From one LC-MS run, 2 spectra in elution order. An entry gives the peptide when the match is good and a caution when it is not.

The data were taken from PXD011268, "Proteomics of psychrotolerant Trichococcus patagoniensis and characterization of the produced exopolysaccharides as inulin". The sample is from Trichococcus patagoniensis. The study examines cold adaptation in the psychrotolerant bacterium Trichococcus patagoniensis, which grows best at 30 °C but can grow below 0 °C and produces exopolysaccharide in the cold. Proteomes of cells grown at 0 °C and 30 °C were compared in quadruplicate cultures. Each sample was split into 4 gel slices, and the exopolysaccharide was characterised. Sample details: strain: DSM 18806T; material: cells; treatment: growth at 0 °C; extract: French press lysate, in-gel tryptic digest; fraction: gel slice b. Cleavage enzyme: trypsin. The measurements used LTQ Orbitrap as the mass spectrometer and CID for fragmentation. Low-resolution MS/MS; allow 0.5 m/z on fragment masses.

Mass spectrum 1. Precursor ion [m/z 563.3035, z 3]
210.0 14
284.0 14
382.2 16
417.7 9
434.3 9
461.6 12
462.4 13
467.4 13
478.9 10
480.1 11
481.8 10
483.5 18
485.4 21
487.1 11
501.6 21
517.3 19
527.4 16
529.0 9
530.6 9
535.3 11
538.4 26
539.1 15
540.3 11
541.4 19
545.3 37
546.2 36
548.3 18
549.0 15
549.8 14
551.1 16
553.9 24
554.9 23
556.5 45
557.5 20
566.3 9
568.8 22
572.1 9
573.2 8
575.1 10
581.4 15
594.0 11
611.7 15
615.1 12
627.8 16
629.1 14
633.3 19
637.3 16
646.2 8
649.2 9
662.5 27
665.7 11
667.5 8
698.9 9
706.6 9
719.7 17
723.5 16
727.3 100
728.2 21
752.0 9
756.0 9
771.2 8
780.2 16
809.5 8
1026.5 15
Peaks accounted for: none made
Peptide call: unassigned

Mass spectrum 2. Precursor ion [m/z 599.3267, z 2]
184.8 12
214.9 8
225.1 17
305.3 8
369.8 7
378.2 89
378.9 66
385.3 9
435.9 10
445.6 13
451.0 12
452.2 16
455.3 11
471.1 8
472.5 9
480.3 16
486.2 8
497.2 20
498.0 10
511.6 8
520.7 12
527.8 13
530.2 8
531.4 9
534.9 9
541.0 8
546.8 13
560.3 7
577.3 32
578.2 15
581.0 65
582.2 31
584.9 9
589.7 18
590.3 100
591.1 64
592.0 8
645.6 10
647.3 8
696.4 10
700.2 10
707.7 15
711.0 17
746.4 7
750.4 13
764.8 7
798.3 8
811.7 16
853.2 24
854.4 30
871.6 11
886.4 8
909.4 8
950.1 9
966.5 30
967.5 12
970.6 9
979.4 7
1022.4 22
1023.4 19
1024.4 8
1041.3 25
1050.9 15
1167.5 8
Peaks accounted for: {"y3": 452.2, "y5 2+": 378.2, "y6 2+": 435.9, "b2": 214.9, "b6": 746.4, "b7": 909.4, "b7 2+": 455.3, "y7-NH3": 966.5, "y7-NH3 13C": 967.5}
Peptide call: TLLDFRYNR (80%)